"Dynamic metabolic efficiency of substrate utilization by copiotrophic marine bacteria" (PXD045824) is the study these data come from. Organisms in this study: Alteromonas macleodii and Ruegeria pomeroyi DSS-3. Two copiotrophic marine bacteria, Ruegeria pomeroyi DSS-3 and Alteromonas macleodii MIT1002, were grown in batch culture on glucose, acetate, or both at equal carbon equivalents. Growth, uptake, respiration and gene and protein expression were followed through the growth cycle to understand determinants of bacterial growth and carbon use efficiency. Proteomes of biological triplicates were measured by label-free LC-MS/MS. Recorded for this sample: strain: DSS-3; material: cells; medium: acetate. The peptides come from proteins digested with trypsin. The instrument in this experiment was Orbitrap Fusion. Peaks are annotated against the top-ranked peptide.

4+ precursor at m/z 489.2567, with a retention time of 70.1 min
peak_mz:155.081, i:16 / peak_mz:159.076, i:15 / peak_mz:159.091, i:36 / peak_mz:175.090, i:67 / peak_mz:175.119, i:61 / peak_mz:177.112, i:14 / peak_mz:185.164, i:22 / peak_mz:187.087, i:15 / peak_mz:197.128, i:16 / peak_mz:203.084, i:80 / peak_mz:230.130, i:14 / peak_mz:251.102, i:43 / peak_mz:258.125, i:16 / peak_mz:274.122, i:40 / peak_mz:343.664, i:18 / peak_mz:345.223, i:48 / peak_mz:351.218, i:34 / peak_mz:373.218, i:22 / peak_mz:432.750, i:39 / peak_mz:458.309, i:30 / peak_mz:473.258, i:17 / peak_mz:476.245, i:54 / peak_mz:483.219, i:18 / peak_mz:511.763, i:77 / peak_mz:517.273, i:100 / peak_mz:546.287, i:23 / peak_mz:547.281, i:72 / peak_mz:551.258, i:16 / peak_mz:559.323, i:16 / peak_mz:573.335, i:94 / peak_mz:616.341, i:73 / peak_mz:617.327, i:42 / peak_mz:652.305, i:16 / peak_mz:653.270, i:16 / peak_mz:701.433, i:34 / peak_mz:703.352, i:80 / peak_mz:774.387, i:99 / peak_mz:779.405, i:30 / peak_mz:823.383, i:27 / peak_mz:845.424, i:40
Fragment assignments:
546.287 → y5
617.327 → y6 +A
476.245 → b8++
511.763 → b9++ +A
547.281 → b10++ +A
175.119 → b3-H2O++
274.122 → internal AAM
Likeliest peptide: LRPSTHMQAAMLAEQAAK (probable)
Calculated mass: 1952.9924 Da | Error: +2.7 ppm | Cleavages seen: 5 of 17 | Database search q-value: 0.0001 | Organism: Ruegeria pomeroyi | Measured neutral mass: 1952.998 Da